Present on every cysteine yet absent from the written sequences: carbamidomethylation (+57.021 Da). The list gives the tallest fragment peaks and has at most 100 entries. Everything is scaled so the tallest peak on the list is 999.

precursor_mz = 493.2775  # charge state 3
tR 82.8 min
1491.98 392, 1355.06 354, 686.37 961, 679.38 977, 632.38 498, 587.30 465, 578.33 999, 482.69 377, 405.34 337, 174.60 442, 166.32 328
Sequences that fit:
1) EMRAVVLTGFGGLK - 0.90
Modifications: none; Molecular formula: C66H112N18O18S; Monoisotopic mass: 1476.8123 Da; Precursor mass error: -1.1 ppm; Explained intensity: 56%; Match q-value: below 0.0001; Neutral mass: 1476.811 Da
What each peak is: 578.33 y6, 587.30 b5, 679.38 y7, 686.37 b6

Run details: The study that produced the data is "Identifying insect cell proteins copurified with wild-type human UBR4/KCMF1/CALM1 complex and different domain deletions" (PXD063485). The sample was prepared from Trichoplusia ni. Experimental condition: strain: High Five cells; material: purified recombinant human UBR4/KCMF1/CALM1 complex with copurified insect proteins; extract: HisTrap affinity and size-exclusion purification. Peptides were generated by digestion with trypsin. How were the spectra acquired? On Orbitrap Exploris 480, using HCD.